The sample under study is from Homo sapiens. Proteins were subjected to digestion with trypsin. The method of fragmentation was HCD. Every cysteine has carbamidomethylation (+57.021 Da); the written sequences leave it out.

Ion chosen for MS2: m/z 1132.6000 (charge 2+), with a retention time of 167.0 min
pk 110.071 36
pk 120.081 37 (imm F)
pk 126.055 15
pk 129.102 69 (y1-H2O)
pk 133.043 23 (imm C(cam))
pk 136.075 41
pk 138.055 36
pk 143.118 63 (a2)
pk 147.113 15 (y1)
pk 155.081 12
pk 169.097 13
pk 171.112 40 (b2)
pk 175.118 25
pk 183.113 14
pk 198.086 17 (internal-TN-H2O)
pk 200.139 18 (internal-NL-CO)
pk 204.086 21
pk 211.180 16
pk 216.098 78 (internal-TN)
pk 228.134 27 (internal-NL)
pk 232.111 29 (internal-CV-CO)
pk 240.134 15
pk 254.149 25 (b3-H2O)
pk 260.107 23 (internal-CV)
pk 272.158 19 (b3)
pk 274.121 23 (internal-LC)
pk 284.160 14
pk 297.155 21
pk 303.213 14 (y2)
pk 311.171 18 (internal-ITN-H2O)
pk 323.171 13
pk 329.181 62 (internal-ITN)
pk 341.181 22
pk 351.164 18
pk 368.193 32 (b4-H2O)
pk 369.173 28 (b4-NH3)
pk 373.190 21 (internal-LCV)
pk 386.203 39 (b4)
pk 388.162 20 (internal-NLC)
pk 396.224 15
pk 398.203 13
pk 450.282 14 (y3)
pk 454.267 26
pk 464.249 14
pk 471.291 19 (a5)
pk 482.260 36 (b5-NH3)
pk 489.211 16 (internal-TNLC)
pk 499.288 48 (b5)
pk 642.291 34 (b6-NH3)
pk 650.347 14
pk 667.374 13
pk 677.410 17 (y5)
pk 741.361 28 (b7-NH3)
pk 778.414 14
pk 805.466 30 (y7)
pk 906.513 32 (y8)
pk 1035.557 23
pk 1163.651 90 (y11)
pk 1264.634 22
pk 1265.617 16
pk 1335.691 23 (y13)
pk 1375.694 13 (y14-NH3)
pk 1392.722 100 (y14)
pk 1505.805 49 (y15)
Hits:
#1 GITNLCVIGGDGSLTGANLFRK at M+1 (prob. 0.90)
Modifications: only the fixed ones; Elemental formula: C97H163N29O31S; Bond coverage: 14 of 21; Residues whose order the peaks leave open: G1-I2, C6-V7, G10-D11, G12-L14, G16-A17, N18-L19